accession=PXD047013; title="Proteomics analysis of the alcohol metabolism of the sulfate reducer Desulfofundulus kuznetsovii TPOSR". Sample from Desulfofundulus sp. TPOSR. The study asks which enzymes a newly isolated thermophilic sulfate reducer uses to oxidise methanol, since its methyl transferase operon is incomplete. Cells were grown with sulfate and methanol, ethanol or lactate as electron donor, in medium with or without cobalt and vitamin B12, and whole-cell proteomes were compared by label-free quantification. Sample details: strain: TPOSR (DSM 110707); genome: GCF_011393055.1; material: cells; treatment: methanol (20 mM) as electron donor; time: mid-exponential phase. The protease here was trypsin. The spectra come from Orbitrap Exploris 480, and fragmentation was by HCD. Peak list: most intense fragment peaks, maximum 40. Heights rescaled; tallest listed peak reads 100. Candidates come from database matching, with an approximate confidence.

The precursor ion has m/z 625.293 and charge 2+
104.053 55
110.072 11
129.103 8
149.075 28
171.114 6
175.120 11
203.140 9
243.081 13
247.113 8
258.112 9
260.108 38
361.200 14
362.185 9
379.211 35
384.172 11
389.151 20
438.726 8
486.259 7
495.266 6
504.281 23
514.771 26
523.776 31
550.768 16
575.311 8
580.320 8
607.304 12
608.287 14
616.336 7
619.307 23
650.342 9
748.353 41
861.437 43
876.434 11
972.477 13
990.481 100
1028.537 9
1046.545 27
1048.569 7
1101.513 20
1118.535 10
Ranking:
  MQELEDSIER | firm, 99%
Modified residues: none | Chemical formula: C50H84N14O21S | Bond coverage: 7 of 9 | Protein: ATP-dependent zinc metalloprotease FtsH (ftsH, A0A1M6DXY9) | Residues: 389-398 | Termini: one end was not made by the enzyme
Explained peaks: [(175.120, "y1"), (504.281, "y4"), (619.307, "y5"), (748.353, "y6"), (861.437, "y7"), (990.481, "y8"), (1118.535, "y9"), (260.108, "b2"), (389.151, "b3"), (972.477, "y8-H2O"), (1101.513, "y9-NH3"), (550.768, "y9-H2O++"), (243.081, "b2-NH3"), (258.112, "internal-QE"), (104.053, "M immonium")]